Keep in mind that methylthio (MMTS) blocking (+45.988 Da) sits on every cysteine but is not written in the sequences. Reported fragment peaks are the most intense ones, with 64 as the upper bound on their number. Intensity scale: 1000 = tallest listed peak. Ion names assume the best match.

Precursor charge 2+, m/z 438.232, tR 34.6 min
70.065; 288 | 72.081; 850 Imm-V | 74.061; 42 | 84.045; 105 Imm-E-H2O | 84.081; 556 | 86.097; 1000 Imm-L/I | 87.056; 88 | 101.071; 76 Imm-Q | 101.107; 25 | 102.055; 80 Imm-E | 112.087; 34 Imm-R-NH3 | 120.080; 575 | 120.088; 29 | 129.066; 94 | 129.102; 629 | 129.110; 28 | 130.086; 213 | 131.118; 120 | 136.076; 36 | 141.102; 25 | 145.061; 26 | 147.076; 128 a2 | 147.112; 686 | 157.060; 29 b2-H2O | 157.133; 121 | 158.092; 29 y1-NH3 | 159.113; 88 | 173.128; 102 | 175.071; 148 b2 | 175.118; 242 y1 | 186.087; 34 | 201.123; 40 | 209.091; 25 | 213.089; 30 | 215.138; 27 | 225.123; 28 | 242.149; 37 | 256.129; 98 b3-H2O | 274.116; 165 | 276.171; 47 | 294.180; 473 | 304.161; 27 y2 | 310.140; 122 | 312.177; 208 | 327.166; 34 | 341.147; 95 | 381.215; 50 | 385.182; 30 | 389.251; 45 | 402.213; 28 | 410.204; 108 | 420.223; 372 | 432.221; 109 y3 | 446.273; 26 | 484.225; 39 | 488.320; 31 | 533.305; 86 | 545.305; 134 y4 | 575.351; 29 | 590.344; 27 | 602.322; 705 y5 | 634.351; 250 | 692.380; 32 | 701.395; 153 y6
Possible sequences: {"SSVGLQER": "99%"}
Calculated monoisotopic mass: 874.4508 Da | Explained intensity: 39% | Backbone bonds with an ion: 6 of 7 | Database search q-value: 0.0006 | Source protein: Peroxisome biogenesis factor 10 (PEX10, Q05568) | Observed mass: 874.449 Da | Order not shown by the fragments: none

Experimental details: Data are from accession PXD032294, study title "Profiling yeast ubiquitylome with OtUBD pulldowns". The specimen is from Saccharomyces cerevisiae. Conditions of this sample: material: whole cell lysate, affinity pulldown eluate; medium: YPD; time: mid-exponential phase. Proteolysis: trypsin. The mass spectrometer used for acquisition was Q Exactive.